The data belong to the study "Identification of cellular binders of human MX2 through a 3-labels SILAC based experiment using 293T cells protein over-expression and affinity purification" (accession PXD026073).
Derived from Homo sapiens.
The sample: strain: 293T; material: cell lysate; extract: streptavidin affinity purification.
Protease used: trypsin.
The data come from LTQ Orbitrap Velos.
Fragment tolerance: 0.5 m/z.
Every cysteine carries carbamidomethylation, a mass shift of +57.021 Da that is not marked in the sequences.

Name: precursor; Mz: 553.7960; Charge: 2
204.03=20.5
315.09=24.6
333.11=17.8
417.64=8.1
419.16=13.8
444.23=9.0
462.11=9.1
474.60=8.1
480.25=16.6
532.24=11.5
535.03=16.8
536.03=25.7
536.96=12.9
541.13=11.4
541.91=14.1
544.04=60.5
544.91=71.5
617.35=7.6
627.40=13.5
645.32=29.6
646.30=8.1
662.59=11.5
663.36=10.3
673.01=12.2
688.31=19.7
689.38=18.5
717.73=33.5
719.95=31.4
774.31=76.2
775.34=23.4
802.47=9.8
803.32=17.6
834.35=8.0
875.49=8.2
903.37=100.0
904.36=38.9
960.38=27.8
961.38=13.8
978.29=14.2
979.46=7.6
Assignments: 204.03 y2, 333.11 y3, 462.11 y4, 688.31 y6, 803.32 y7, 480.25 y8²⁺, 419.16 b3, 532.24 b4, 645.32 b5, 774.31 b6, 903.37 b7, 960.38 b8, 315.09 y3-H2O, 617.35 a5, 544.91 prec-H2O²⁺, 646.30 b5 13C, 775.34 b6 13C, 904.36 b7 13C, 961.38 b8 13C
Top hit: FRDLLEEGK 99%
Modified residues: none
Elemental formula: C49H79N13O16
Monoisotopic mass: 1105.5768 Da
Mass error: +0.6 ppm
Explained intensity: 61%
Backbone bonds with an ion: 8 of 8
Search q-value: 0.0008
Source protein: Interferon-induced GTP-binding protein Mx1 (MX1, P20591)
Peptide ends: one end was not made by the enzyme